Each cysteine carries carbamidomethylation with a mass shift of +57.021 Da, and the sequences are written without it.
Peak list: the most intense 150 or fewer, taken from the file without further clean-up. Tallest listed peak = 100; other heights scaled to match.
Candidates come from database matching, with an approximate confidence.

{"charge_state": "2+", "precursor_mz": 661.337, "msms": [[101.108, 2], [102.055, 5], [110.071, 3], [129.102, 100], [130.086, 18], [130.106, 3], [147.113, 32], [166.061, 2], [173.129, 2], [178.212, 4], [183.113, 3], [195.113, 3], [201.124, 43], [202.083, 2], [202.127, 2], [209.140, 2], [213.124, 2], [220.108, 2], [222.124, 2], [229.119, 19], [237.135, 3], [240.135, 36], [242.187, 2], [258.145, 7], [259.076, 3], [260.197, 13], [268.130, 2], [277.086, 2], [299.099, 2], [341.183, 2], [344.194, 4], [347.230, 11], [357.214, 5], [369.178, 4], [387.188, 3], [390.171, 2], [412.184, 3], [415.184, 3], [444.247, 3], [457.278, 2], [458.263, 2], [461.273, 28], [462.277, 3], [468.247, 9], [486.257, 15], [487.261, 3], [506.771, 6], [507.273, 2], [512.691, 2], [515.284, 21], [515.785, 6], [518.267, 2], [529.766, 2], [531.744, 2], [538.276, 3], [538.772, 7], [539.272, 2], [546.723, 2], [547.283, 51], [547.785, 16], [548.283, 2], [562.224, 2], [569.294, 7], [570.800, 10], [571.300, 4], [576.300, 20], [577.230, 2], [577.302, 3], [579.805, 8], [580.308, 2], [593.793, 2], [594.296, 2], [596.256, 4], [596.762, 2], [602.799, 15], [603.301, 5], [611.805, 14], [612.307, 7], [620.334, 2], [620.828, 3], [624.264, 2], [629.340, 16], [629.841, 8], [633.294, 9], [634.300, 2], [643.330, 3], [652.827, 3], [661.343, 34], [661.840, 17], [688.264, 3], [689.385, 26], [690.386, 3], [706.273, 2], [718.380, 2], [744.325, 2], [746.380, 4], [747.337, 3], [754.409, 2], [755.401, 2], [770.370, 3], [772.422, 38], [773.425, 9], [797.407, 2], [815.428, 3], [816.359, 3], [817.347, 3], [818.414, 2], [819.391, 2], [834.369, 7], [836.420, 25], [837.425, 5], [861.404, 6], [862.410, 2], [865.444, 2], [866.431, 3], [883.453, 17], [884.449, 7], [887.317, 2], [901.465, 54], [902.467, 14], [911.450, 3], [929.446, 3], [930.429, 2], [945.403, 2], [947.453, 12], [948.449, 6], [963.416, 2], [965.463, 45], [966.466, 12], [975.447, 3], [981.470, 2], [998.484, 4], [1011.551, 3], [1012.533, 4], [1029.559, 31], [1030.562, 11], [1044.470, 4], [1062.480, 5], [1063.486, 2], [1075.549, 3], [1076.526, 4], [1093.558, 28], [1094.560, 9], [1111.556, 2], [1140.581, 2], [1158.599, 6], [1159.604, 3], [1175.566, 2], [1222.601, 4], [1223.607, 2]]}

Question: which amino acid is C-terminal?
The residue is lysine (K).

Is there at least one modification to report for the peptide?
Yes - oxidation on M5.

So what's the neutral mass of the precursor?
Take the m/z, subtract 1.00728, multiply what remains by 2, and you get 1320.659 Da.

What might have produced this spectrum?
VEKEM(ox)LDNSLK (99%)

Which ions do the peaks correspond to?
* 101.108 = imm K
* 102.055 = imm E
* 129.102 = y1-H2O+
* 130.086 = y1-NH3+
* 130.106 = y1-H2O+ isotope
* 147.113 = y1+
* 201.124 = a2+
* 202.083 = internal-NS
* 202.127 = a2+ isotope
* 229.119 = b2+
* 240.135 = internal-EK-H2O
* 242.187 = y2-H2O+
* 258.145 = internal-EK
* 259.076 = internal-EM(ox)-H2O
* 260.197 = y2+
* 277.086 = internal-EM(ox)
* 347.230 = y3+
* 357.214 = b3+
* 369.178 = internal-EKE-H2O
* 387.188 = internal-EKE
* 390.171 = internal-EM(ox)L
* 444.247 = y4-NH3+
* 458.263 = a4+
* 461.273 = y4+
* 462.277 = y4+ isotope
* 468.247 = b4-H2O+
* 486.257 = b4+
* 487.261 = b4+ isotope
* 515.284 = y9-CH4SO++
* 515.785 = y9-CH4SO++ isotope
* 518.267 = internal-KEM(ox)L
* 531.744 = b9++
* 538.276 = y9-H2O++
* 538.772 = y9-NH3++
* 539.272 = y9-NH3++ isotope
* 547.283 = y9++
* 547.785 = y9++ isotope
* 548.283 = y9++ 2nd isotope
* 569.294 = b5-CH4SO+
* 576.300 = y5+
* 577.302 = y5+ isotope
* 579.805 = y10-CH4SO++
* 580.308 = y10-CH4SO++ isotope
* 602.799 = y10-H2O++
* 603.301 = y10-H2O++ isotope
* 611.805 = y10++
* 612.307 = y10++ isotope
* 629.340 = parent-CH4SO++
* 629.841 = parent-CH4SO++ isotope
* 633.294 = b5+
* 634.300 = b5+ isotope
* 652.827 = parent-NH3++
* 661.343 = parent++
* 661.840 = parent++ isotope
* 689.385 = y6+
* 690.386 = y6+ isotope
* 718.380 = a6+
* 746.380 = b6+
* 772.422 = y7-CH4SO+
* 773.425 = y7-CH4SO+ isotope
* 797.407 = b7-CH4SO+
* 818.414 = y7-H2O+
* 819.391 = y7-NH3+
* 836.420 = y7+
* 837.425 = y7+ isotope
* 861.404 = b7+
* 862.410 = b7+ isotope
* 901.465 = y8-CH4SO+
* 902.467 = y8-CH4SO+ isotope
* 911.450 = b8-CH4SO+
* 947.453 = y8-H2O+
* 948.449 = y8-H2O+ isotope
* 965.463 = y8+
* 966.466 = y8+ isotope
* 975.447 = b8+
* 998.484 = b9-CH4SO+
* 1029.559 = y9-CH4SO+
* 1030.562 = y9-CH4SO+ isotope
* 1044.470 = b9-H2O+
* 1062.480 = b9+
* 1063.486 = b9+ isotope
* 1075.549 = y9-H2O+
* 1076.526 = y9-NH3+
* 1093.558 = y9+
* 1094.560 = y9+ isotope
* 1111.556 = b10-CH4SO+
* 1158.599 = y10-CH4SO+
* 1159.604 = y10-CH4SO+ isotope
* 1175.566 = b10+
* 1222.601 = y10+
* 1223.607 = y10+ isotope